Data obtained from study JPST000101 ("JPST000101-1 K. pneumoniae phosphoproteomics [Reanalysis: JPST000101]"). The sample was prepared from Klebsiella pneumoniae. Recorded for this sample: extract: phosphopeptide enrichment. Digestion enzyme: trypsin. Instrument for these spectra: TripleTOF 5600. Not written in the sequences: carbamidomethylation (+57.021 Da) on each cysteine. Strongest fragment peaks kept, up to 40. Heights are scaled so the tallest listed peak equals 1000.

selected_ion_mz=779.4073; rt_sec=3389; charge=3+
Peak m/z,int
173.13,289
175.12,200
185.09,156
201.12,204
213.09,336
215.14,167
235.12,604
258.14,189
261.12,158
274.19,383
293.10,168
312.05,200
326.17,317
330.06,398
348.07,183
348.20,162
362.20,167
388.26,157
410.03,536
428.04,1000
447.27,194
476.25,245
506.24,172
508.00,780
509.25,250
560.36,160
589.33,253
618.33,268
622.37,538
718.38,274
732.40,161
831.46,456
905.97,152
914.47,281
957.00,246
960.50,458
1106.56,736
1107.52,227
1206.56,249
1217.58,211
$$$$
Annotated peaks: 362.20: y3 +SQK, 476.25: y4 +N, 589.33: y5 +L, 718.38: y6 +E, 831.46: y7 +L, 960.50: y8 +E, 506.24: b5, 732.40: b7 +LL, 258.14: y2-NH3, 957.00: y18-NH3^2+, 447.27: int. PHVL, 560.36: int. PHVLL
Interpretation: GDPHVLLTTSAGNIELELNSQK
Reliability: strong, 90%
Modified residues: none
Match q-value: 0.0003
Order taken from the database: G1-V5, T8-I14, S20-K22